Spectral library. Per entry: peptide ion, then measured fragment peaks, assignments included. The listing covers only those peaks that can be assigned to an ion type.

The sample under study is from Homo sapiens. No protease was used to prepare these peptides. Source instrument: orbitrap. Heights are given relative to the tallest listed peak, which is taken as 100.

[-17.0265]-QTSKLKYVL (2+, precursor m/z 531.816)
mz=86.10; rel=100; ion=imm. L/I
mz=136.08; rel=65; ion=imm. Y
mz=832.46; rel=43; ion=b(7)
mz=903.53; rel=40; ion=a(8)
mz=814.45; rel=36; ion=b(7)-H2O
mz=541.30; rel=32; ion=b(5)
mz=132.10; rel=30; ion=y(1)
mz=235.14; rel=24; ion=int. YV-CO
mz=669.40; rel=23; ion=b(6)
mz=231.17; rel=22; ion=y(2)
mz=84.08; rel=21; ion=imm. K-NH3
mz=1062.62; rel=21; ion=precursor
mz=931.53; rel=20; ion=b(8)
mz=523.29; rel=18; ion=b(5)-H2O
mz=804.46; rel=17; ion=a(7)
mz=216.13; rel=15; ion=int. SK
mz=263.14; rel=11; ion=int. YV
mz=428.22; rel=7; ion=b(4)
mz=513.31; rel=7; ion=a(5)
mz=635.41; rel=6; ion=y(5)
mz=522.33; rel=6; ion=y(4)
mz=84.05; rel=6; ion=a(1)
mz=74.06; rel=5; ion=imm. T
mz=504.32; rel=5; ion=y(4)-H2O
mz=185.09; rel=3; ion=a(2)
mz=242.19; rel=3; ion=int. KL
mz=213.09; rel=2; ion=b(2)
mz=198.12; rel=2; ion=int. SK-H2O
mz=405.25; rel=2; ion=int. LKY
mz=391.24; rel=1; ion=int. KYV
Estimated confidence: 99%